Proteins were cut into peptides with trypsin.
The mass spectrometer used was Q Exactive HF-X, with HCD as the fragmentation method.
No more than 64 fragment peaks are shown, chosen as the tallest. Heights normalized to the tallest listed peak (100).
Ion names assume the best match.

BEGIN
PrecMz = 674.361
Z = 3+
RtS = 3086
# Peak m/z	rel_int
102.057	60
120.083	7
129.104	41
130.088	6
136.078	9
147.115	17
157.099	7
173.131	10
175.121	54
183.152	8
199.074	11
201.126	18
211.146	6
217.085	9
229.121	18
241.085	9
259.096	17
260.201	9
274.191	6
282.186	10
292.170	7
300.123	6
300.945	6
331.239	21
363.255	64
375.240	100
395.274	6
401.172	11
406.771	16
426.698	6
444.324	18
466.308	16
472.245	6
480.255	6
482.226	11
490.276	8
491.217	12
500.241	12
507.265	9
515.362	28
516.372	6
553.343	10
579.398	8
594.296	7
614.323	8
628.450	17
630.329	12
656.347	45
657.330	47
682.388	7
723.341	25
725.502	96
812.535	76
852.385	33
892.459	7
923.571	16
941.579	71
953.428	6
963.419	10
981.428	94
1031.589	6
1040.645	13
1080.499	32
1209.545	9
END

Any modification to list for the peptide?
No modification to report.

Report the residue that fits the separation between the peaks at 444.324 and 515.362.
The gap is 71.038, which matches alanine (A), residue mass 71.037.

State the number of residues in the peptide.
18 residues in total.

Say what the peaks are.
y7: 725.502
b8: 981.428
y8: 812.535
y9: 941.579
y7^2: 363.255
E immonium: 102.057
y1-H2O: 129.104
b7: 852.385
b9: 1080.499
y5: 515.362
b6: 723.341
y3: 331.239
int EV-CO: 201.126
y4: 444.324
int EV: 229.121
int EE: 259.096
y1: 147.115
y6: 628.450
y9-H2O: 923.571
int PLALA: 466.308
y8^2: 406.771
y10: 1040.645
b8^2: 491.217
int SE-H2O: 199.074
int PLA: 282.186
b8-H2O: 963.419
int EE-H2O: 241.085
b10: 1209.545
y2: 260.201
int SE: 217.085
Y immonium: 136.078
b4: 507.265
int PLALAL: 579.398
int PL-CO: 183.152
b5: 594.296
b2: 292.170
int PL: 211.146
int PLAL: 395.274
b7^2: 426.698
y1-NH3: 130.088
a8: 953.428

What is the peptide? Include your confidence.
KYSQSEEEVESPLALALK - 0.99

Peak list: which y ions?
y1, y2, y3, y4, y5, y6, y7, y8, y9 and y10.

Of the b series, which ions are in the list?
b2, b4, b5, b6, b7, b8, b9 and b10.

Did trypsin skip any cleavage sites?
1 missed: after K1.